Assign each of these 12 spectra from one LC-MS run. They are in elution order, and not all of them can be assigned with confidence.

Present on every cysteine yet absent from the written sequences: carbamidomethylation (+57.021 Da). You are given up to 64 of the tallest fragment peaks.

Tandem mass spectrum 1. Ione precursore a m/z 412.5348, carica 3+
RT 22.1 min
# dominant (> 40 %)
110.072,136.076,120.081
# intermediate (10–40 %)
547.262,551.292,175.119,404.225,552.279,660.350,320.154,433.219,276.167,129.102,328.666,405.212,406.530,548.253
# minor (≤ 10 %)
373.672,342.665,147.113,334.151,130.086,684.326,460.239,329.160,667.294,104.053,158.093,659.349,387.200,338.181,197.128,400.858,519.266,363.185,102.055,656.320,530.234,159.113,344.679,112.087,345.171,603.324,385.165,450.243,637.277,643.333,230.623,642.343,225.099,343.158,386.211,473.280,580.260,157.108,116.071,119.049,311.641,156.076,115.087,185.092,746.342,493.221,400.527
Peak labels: 102.055 immonium E | 110.072 immonium H | 112.087 immonium R-NH3 | 120.081 immonium F | 157.108 y1-H2O | 158.093 y1-NH3 | 175.119 y1 | 276.167 y2 | 334.151 b5-NH3(2+) | 342.665 b5(2+) | 345.171 y5(2+) | 387.200 y3-H2O | 405.212 y3 | 406.530 prec-H2O(3+) | 433.219 b3 | 519.266 a4 | 530.234 b4-NH3 | 547.262 b4 | 552.279 y4 | 667.294 b5-NH3 | 684.326 b5
Candidates:
- RFENHFQ[+0.9840]TR (confidence 80%)
- RFENHFQTR picked at isotope +1 (confidence 5%)
Deamidation and a 13C precursor both add about 1 Da.
Source protein: DnaJ homolog subfamily B member 9 (DNAJB9, Q9UBS3)
Observed mass: 1234.583 Da

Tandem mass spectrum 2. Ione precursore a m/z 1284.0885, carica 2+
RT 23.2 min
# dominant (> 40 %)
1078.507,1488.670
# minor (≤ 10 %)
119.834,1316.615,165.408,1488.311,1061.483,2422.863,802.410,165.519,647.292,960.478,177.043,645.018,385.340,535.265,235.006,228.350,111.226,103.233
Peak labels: none
Candidates: none found
Observed mass: 2566.162 Da

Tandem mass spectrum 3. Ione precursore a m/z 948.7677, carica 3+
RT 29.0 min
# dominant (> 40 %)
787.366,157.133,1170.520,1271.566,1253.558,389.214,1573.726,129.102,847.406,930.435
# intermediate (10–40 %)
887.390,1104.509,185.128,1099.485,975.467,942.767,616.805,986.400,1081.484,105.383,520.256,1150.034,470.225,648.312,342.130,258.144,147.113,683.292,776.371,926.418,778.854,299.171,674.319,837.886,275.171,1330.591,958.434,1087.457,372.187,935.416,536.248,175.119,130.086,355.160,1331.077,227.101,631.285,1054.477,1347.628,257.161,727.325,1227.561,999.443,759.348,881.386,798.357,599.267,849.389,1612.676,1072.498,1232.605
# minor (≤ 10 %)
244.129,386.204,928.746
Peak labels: 129.102 y1-H2O | 130.086 y1-NH3 | 147.113 y1 | 157.133 a2 | 185.128 b2 | 227.101 int PE | 244.129 int DK | 257.161 y2-H2O | 258.144 y2-NH3 | 275.171 y2 | 299.171 b3 | 342.130 int PED | 372.187 y3-NH3 | 386.204 b4 | 389.214 y3 | 470.225 int PEDK | 520.256 y4 | 599.267 int PEDKE | 616.805 y10(2+) | 631.285 y5-NH3 | 648.312 y5 | 674.319 y11(2+) | 683.292 b6 | 727.325 int PEDKEQ | 759.348 y6-NH3 | 776.371 y6 | 778.854 y13-NH3(2+) | 787.366 y13(2+) | 837.886 y14(2+) | 847.406 y7 | 887.390 y23(3+) | 926.418 b17-H2O(2+) | 935.416 b17(2+) | 942.767 prec-H2O(3+) | 958.434 y8-NH3 | 975.467 y8 | 986.400 b9 | 999.443 b18(2+) | 1072.498 y19-H2O(2+) | 1099.485 b10 | 1104.509 y9 | 1150.034 y20(2+) | 1170.520 b11 | 1232.605 y10 | 1253.558 b12-H2O | 1271.566 b12 | 1330.591 y23(2+) | 1347.628 y11 | 1573.726 y13 | 1612.676 b15
Candidates:
- AINSCHTS[+27.9949]SLATPEDKEQAQQMNQK (confidence 35%)
- AINSCHTSS[+27.9949]LATPEDKEQAQQMNQK (confidence 35%)
- AINSCHT[+27.9949]SSLATPEDKEQAQQMNQK (confidence 15%)
Positional isomers that this scan does not fully resolve.
Source protein: Prolactin (PRL, P01236)
Observed mass: 2843.281 Da

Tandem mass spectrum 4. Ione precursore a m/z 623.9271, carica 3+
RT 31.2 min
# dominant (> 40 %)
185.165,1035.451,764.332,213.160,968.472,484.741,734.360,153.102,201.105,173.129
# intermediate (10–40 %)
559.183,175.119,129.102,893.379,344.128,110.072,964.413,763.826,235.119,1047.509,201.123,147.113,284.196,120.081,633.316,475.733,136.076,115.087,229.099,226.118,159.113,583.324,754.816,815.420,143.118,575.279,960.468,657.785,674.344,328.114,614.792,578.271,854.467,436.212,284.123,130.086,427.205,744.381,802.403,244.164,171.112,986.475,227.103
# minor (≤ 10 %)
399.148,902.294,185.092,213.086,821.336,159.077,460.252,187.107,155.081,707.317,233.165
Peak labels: 110.072 immonium H | 175.119 y1 | 201.105 a2 | 229.099 b2 | 284.123 int PDA | 328.114 int DPD | 344.128 b3 | 399.148 int DPDA | 427.205 y7-H2O(2+) | 436.212 y7(2+) | 475.733 y8-H2O(2+) | 484.741 y8(2+) | 559.183 int PDACD | 633.316 y5 | 657.785 y11(2+) | 734.360 y6 | 754.816 y13-H2O(2+) | 763.826 y13(2+) | 821.336 y14(2+) | 902.294 b8 | 968.472 y8
Candidates:
- PMDPDACDPHTGQCLR (confidence 99%)
Mods: only the fixed ones
Chemical formula: C74H116N24O27S3
Mass error: -0.5 ppm
Source protein: Laminin subunit beta-2 (LAMB2, P55268)
Observed mass: 1868.759 Da

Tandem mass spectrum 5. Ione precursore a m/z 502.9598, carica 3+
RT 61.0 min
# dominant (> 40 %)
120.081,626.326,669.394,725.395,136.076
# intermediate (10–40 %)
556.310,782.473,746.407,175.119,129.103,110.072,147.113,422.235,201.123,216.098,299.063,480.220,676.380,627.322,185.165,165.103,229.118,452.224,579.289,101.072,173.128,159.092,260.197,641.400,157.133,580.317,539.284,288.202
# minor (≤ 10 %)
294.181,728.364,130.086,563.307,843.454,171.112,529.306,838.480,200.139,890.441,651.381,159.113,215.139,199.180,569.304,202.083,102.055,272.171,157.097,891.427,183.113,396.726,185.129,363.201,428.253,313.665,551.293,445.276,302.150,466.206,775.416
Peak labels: 101.072 immonium Q | 102.055 immonium E | 110.072 immonium H | 129.103 y1-H2O | 130.086 y1-NH3 | 147.113 y1 | 260.197 y2 | 313.665 y6(2+) | 363.201 y7(2+) | 428.253 b4 | 539.284 b5-NH3 | 551.293 y5-H2O | 556.310 b5 | 569.304 y5 | 626.326 y6 | 641.400 a6 | 651.381 b6-H2O | 669.394 b6 | 725.395 y7 | 782.473 b7 | 838.480 y8
Candidates:
- KGLEQLLVGGS[+27.9949]HLK (confidence 85%)
- another sequence or form (confidence 15%)
Mods: formylation on S11
Chemical formula: C67H115N19O20
Mass error: +0.7 ppm
Source protein: Collagen alpha-1(VI) chain (COL6A1, P12109)
Observed mass: 1505.858 Da

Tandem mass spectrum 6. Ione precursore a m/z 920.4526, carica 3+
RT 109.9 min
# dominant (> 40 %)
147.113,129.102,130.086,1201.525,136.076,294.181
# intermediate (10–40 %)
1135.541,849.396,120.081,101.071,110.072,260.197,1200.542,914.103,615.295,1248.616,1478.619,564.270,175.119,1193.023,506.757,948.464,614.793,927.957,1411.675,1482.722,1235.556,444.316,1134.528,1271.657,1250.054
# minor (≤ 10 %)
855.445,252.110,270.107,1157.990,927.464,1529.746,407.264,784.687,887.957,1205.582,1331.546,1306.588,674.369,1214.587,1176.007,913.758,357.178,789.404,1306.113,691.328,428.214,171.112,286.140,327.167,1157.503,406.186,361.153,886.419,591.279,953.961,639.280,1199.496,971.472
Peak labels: 101.071 immonium Q | 110.072 immonium H | 120.081 immonium F | 129.102 y1-H2O | 130.086 y1-NH3 | 136.076 immonium Y | 147.113 y1 | 260.197 y2 | 270.107 b3-NH3 | 444.316 y4 | 506.757 y9(2+) | 674.369 y6 | 789.404 b7 | 914.103 prec-NH3(3+) | 1157.503 b20(2+) | 1193.023 b21(2+) | 1306.113 b23(2+)
Candidates:
- TGQIFNQSYSKFDTKSHNDDALLK picked at isotope +2 (confidence 40%)
- TGQIFNQSYSKFDTKSHN[+0.9840]DDALLK picked at isotope +1 (confidence 15%)
- TGQIFN[+0.9840]QSYSKFDTKSHNDDALLK picked at isotope +1 (confidence 5%)
- another sequence or form (confidence 40%)
Deamidation and a 13C precursor both add about 1 Da.
Observed mass: 2758.336 Da (M+2 peak)

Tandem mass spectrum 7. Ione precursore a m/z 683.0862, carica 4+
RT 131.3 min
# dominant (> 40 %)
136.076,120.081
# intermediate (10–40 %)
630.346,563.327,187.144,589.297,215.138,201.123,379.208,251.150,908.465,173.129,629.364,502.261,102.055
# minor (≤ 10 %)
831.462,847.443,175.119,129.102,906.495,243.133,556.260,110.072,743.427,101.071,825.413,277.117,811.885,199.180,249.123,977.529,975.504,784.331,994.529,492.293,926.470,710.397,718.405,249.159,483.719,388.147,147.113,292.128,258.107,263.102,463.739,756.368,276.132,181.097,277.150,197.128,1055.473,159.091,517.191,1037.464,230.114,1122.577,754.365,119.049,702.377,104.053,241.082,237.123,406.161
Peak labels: 101.071 immonium Q | 102.055 immonium E | 110.072 immonium H | 120.081 immonium F | 129.102 y1-H2O | 136.076 immonium Y | 147.113 y1 | 230.114 int QE-CO | 249.123 int EF-CO | 251.150 b2 | 258.107 int QE | 263.102 int FD | 277.117 int EF | 292.128 int YQ | 379.208 b3 | 388.147 int EFE-H2O | 406.161 int EFE | 463.739 b8(2+) | 492.293 b4 | 563.327 b5 | 630.346 y5 | 710.397 b6 | 743.427 y6 | 756.368 y12(2+) | 811.885 b13(2+) | 906.495 y7 | 908.465 b8-H2O | 926.470 b8 | 977.529 y8
Candidates:
- LHQLAFDTYQEFEEAYIPKEQ[+0.9840]K picked at isotope +1 (confidence 90%)
Mods: deamidation on Q21
Chemical formula: C126H182N28O40
Source protein: Somatotropin (GH1, P01241)
Observed mass: 2728.316 Da (M+1 peak)

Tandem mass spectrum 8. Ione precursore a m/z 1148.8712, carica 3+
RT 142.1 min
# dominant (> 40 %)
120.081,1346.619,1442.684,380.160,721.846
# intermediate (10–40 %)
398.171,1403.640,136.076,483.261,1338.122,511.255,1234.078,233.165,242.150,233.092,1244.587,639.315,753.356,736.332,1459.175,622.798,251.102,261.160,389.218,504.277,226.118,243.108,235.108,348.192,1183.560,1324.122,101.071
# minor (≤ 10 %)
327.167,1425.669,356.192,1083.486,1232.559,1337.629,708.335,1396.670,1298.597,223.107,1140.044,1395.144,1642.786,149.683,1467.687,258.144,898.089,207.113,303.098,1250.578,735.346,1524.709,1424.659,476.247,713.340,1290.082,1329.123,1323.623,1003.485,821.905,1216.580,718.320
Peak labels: 101.071 immonium Q | 120.081 immonium F | 136.076 immonium Y | 207.113 int SF-CO | 223.107 a2 | 226.118 int PQ | 233.092 b2-H2O | 233.165 int FL-CO | 235.108 int SF | 242.150 int LQ | 243.108 int QN | 251.102 b2 | 258.144 y2-NH3 | 261.160 int FL | 327.167 int PQT | 348.192 int SFL | 356.192 int LQN | 380.160 b3-H2O | 389.218 int FLQ | 398.171 b3 | 476.247 int SFLQ | 483.261 a4 | 504.277 y4 | 511.255 b4 | 622.798 y10(2+) | 639.315 b5 | 713.340 y12-NH3(2+) | 721.846 y12(2+) | 735.346 b6-H2O | 736.332 b6-NH3 | 753.356 b6 | 821.905 y14(2+) | 1003.485 y17(2+) | 1083.486 y18(2+) | 1140.044 y19(2+) | 1183.560 y20(2+) | 1234.078 y21(2+) | 1244.587 y10 | 1337.629 y23-H2O(2+) | 1338.122 y23-NH3(2+) | 1346.619 y23(2+) | 1395.144 y24-NH3(2+) | 1403.640 y24(2+) | 1424.659 y12-H2O | 1425.669 y12-NH3 | 1442.684 y12 | 1459.175 y25-NH3(2+) | 1467.687 y25(2+) | 1642.786 y14
Candidates:
- YSFLQNPQTSLCFSESIPTPS[+27.9949]NREETQQK (confidence 80%)
- another sequence or form (confidence 20%)
Observed mass: 3443.592 Da

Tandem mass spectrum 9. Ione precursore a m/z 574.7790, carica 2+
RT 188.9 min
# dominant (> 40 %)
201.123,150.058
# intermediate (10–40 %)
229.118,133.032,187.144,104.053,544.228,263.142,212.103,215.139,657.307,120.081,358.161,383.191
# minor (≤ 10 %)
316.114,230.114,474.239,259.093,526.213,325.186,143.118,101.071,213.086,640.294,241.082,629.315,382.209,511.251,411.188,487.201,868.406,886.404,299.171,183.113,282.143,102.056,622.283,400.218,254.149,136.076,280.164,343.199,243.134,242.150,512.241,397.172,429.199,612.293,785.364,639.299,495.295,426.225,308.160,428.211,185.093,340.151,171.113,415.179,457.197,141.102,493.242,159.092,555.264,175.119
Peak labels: 101.071 immonium Q | 102.056 immonium E | 104.053 immonium M | 143.118 int GI-CO | 150.058 y1 | 171.113 int GI | 187.144 int TL-CO | 201.123 a2 | 212.103 int QT-H2O | 215.139 int TL | 229.118 b2 | 230.114 int QT | 241.082 int EE-H2O | 242.150 int IQ | 243.134 int LE | 259.093 int EE | 263.142 y2 | 299.171 int GIQ | 316.114 int EEG | 325.186 int IQT-H2O | 340.151 b3-H2O | 343.199 int IQT | 358.161 b3 | 400.218 int GIQT | 428.211 int EGIQ | 429.199 int LEEG | 474.239 y4-H2O | 487.201 b4 | 526.213 b5-H2O | 544.228 b5 | 629.315 a6 | 639.299 b6-H2O | 657.307 b6 | 785.364 b7 | 868.406 b8-H2O | 886.404 b8
Candidates:
- DLEEGIQTLM (confidence 99%)
Mods: none
Chemical formula: C48H81N11O19S
Mass error: +0.3 ppm
Observed mass: 1147.543 Da

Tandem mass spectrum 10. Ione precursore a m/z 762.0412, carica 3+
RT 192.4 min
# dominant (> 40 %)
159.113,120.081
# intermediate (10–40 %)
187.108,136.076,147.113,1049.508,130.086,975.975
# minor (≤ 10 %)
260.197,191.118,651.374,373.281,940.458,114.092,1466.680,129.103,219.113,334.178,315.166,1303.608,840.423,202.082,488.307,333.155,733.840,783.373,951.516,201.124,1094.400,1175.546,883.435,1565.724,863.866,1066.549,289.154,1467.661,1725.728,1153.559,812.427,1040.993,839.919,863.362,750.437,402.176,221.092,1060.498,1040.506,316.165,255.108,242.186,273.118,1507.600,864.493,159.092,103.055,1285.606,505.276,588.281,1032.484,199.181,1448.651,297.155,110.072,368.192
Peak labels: none
Candidates: unknown
Observed mass: 2283.102 Da

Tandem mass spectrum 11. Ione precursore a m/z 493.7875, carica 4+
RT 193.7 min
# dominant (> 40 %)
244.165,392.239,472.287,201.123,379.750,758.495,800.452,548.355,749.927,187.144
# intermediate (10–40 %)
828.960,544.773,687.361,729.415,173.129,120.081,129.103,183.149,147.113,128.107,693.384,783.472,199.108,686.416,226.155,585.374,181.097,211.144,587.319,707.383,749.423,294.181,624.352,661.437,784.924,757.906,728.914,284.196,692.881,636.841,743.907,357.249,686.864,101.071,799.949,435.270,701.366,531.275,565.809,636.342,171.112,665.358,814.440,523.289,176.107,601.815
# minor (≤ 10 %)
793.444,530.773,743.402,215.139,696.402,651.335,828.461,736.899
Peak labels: none
Candidates: not identified
Observed mass: 1971.121 Da

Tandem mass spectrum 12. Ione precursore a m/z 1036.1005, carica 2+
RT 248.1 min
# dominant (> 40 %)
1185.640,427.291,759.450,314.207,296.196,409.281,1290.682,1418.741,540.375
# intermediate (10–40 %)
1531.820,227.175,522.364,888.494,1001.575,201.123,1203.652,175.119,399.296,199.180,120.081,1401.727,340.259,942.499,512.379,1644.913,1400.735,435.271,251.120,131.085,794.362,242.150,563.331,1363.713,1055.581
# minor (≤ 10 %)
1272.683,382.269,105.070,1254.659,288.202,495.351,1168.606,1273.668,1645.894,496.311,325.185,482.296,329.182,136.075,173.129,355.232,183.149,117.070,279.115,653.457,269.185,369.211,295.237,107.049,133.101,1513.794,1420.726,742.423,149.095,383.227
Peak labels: 120.081 immonium F | 173.129 a2 | 175.119 y1 | 199.180 int LL-CO | 201.123 b2 | 227.175 int LL | 242.150 int IQ | 288.202 y2 | 296.196 b3-H2O | 314.207 b3 | 325.185 int PVQ | 329.182 int IQS | 340.259 int LLL | 355.232 int LIQ | 399.296 a4 | 409.281 b4-H2O | 427.291 b4 | 435.271 y3 | 512.379 a5 | 522.364 b5-H2O | 540.375 b5 | 563.331 y4 | 653.457 b6 | 742.423 y6-NH3 | 759.450 y6 | 888.494 y7 | 1001.575 y8 | 1185.640 y9-H2O | 1203.652 y9 | 1272.683 y10-H2O | 1290.682 y10 | 1400.735 y11-H2O | 1401.727 y11-NH3 | 1418.741 y11 | 1531.820 y12 | 1644.913 y13
Candidates:
- ISLLLIQSW[+15.9949]LEPVQFLR (confidence 90%)
Mods: oxidation on W9
Chemical formula: C99H159N23O25
Mass error: -0.6 ppm
Source protein: Somatotropin (GH1, P01241)
Observed mass: 2070.186 Da

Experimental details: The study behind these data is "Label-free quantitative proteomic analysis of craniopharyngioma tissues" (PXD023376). Organism(s): Homo sapiens. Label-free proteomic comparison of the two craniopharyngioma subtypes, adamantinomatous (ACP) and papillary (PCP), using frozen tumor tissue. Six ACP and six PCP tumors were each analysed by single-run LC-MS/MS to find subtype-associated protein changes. Recorded for this sample: material: tumor tissue; clinical group: adamantinomatous craniopharyngioma. Proteolysis: trypsin. Instrument: Q Exactive Plus (fragmentation by HCD).